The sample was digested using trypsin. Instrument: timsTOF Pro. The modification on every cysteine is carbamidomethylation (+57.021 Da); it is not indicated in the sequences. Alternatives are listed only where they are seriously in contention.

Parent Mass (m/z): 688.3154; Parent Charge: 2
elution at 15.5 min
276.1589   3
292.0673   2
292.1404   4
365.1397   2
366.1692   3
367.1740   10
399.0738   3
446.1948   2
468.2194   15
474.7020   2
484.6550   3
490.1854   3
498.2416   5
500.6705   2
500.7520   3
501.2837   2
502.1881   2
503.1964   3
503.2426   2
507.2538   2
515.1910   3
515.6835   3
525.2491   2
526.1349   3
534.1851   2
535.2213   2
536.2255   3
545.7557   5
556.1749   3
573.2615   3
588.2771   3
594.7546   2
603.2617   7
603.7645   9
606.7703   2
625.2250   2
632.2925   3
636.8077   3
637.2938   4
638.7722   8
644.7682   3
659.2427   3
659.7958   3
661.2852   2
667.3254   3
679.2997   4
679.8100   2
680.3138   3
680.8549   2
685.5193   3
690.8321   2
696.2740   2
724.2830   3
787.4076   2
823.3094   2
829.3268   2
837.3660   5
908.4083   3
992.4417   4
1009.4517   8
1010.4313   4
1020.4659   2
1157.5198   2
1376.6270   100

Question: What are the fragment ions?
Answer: 367.1740 = y4 | 468.2194 = y5 | 545.7557 = y11^2+ | 603.2617 = y12^2+ | 638.7722 = y13^2+ | 724.2830 = b7 | 837.3660 = b8 | 908.4083 = b9 | 1009.4517 = b10 | 573.2615 = b12-H2O^2+ | 679.2997 = precursor-H2O^2+ | 679.8100 = precursor-NH3^2+ | 292.1404 = int. PGH | 603.7645 = y12^2+ isotope | 680.3138 = precursor-NH3^2+ isotope

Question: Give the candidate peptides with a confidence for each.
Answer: VADADDHLATPGHG
Estimated probability: 99%

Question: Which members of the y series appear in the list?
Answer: y4, y5, y11, y12 and y13.